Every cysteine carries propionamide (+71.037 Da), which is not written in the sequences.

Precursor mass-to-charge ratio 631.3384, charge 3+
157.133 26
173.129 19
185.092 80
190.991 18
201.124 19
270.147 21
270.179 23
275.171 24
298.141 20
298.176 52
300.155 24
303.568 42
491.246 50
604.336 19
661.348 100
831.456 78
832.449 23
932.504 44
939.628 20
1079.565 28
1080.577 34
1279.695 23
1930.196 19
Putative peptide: [Acetyl]-AALDSLSLFTGLGLSEQK (99%)
Modified residues: acetylation on the N-terminus; Molecular formula: C84H138N20O29; Intensity explained: 74%; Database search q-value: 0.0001; Observed mass: 1890.993 Da
Interpreted peaks:
157.133 26 unknown
173.129 19 int SL-CO
185.092 80 b2
190.991 18 unknown
201.124 19 int SL
270.147 21 unknown
270.179 23 a3
275.171 24 y2
298.141 20 unknown
298.176 52 b3
300.155 24 int ALD
303.568 42 unknown
491.246 50 y4
604.336 19 unknown
661.348 100 y6
831.456 78 y8
832.449 23 unknown
932.504 44 y9
939.628 20 unknown
1079.565 28 y10
1080.577 34 y10 13C
1279.695 23 y12
1930.196 19 unknown

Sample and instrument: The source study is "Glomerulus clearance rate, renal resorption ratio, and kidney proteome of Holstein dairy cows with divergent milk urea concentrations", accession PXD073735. The origin of the sample is Bos taurus. Conditions of this sample: strain: German Holstein; material: kidney cortex and medulla; medium: total mixed ration, 15% crude protein. Cleaved with trypsin. For these measurements the instrument was Q Exactive HF.